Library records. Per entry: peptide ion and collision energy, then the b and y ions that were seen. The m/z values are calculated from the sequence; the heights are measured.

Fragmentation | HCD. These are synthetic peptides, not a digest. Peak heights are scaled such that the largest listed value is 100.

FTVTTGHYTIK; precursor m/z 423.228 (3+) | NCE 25
147.113 19 y1
249.123 30 b2
260.197 4 y2
331.187 7 y5++
359.698 9 y6++
361.245 6 y3
410.222 29 y7++
460.745 87 y8++
510.280 100 y9++
524.308 13 y4
560.803 60 y10++
661.367 8 y5
718.388 30 y6
819.436 50 y7
920.484 68 y8

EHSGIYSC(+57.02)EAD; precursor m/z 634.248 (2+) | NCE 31
134.045 54 y1
205.082 100 y2
267.109 27 b2
334.124 10 y3
344.158 18 b6++
354.141 6 b3
387.674 20 b7++
411.162 19 b4
467.690 8 b8++
494.155 7 y4
524.246 81 b5
532.211 13 b9++
687.310 73 b6
774.342 49 b7
934.372 34 b8
1063.415 76 b9
1134.452 5 b10

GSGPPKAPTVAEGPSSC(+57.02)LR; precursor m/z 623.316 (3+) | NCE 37
145.061 1 b2
175.119 15 y1
202.082 1 b3
288.203 6 y2
299.135 6 b4
346.690 3 b8++
360.179 25 y6++
388.690 3 y7++
396.188 3 b5
397.214 2 b9++
446.748 3 b10++
448.234 11 y3
482.267 1 b11++
524.283 6 b6
535.266 30 y4
595.320 27 b7
622.298 57 y5
719.350 86 y6
776.372 100 y7
793.420 40 b9
892.489 25 b10
905.415 40 y8
963.526 11 b11
976.452 22 y9
1075.520 3 y10
1092.568 2 b12
1149.590 3 b13
1273.620 1 y12

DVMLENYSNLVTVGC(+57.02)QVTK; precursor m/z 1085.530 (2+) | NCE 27
215.103 16 b2
248.160 12 y2
346.143 28 b3
347.229 4 y3
459.227 14 b4
588.270 6 b5
635.318 6 y5
692.340 100 y6
791.408 23 y7
865.376 23 b7
892.456 79 y8
978.482 5 y17++
991.524 35 y9
1104.608 20 y10
1179.535 18 b10
1218.651 16 y11
1305.683 50 y12
1468.746 16 y13
1582.789 26 y14
1711.832 18 y15

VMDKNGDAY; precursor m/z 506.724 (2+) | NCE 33
182.081 100 y1
231.116 16 b2
253.118 22 y2
346.143 5 b3
425.167 2 y4
539.210 9 y5
588.281 5 b5
645.302 6 b6
667.305 23 y6
760.329 21 b7
782.332 100 y7
831.367 13 b8
913.372 60 y8

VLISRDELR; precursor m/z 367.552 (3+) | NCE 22
213.160 7 b2
288.203 4 y2
388.206 9 y6++
444.749 100 y7++
501.291 49 y8++

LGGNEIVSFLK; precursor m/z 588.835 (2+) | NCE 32
147.113 42 y1
171.113 45 b2
228.134 17 b3
260.197 46 y2
342.177 12 b4
407.265 31 y3
471.220 25 b5
494.297 88 y4
584.304 6 b6
593.366 100 y5
683.372 3 b7
706.450 68 y6
770.404 1 b8
835.492 31 y7
917.473 6 b9
949.535 14 y8
1006.557 39 y9
1063.578 92 y10

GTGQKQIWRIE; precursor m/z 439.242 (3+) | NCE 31
148.060 6 y1
159.076 22 b2
261.145 4 y2
302.166 2 y4++
344.156 2 b4
358.708 1 y5++
417.246 29 y3
472.251 4 b5
486.785 19 y7++
528.291 3 b9++
550.814 3 y8++
579.325 45 y9++
600.310 19 b6
603.325 100 y4
629.849 1 y10++
713.394 3 b7
716.409 38 y5
844.468 29 y6
972.562 10 y7

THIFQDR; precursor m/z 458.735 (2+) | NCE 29
175.119 17 y1
239.114 73 b2
352.198 19 b3
408.212 39 y6++
418.204 6 y3
565.273 59 y4
678.357 100 y5
815.416 1 y6

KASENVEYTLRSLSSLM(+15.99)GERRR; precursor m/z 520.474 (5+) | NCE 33
175.119 45 y1
200.139 9 b2
244.164 9 y3++
287.171 6 b3
369.861 3 y9+++
416.214 16 b4
467.256 3 y7++
510.772 12 y8++
526.295 9 y13+++
530.257 47 b5
554.288 22 y9++
559.977 34 y14+++
610.830 4 y10++
614.332 100 y15+++
629.325 31 b6
646.336 10 b11++
654.346 6 y11++
657.346 57 y16+++
689.852 5 b12++
758.368 8 b7

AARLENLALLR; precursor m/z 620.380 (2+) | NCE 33
143.081 18 b2
175.119 100 y1
288.203 11 y2
299.183 26 b3
328.180 3 b6++
384.722 13 b7++
401.287 10 y3
412.267 3 b4
420.240 10 b8++
472.324 18 y4
476.782 4 b9++
541.309 23 b5
549.343 10 y9++
584.862 5 y10++
585.408 13 y5
655.352 14 b6
699.451 35 y6
768.436 13 b7
828.494 33 y7
839.473 42 b8
941.578 39 y8
952.557 41 b9
1065.641 25 b10

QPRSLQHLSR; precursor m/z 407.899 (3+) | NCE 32
175.119 58 y1
256.651 45 y4++
262.151 57 y2
375.235 100 y3
382.220 3 b3
420.738 3 y7++
424.230 11 b7++
480.772 3 b8++
498.789 25 y8++
512.294 75 y4
547.315 37 y9++
582.336 28 b5
640.353 10 y5
710.394 33 b6
753.437 4 y6

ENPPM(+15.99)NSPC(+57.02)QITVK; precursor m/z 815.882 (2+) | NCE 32
147.113 7 y1
244.093 9 b2
246.181 5 y2
347.229 9 y3
460.313 3 y4
645.813 11 y11++
694.339 100 y12++
845.455 10 y7
932.487 4 y8
1046.530 4 y9
1193.565 1 y10
1290.618 6 y11
1387.671 1 y12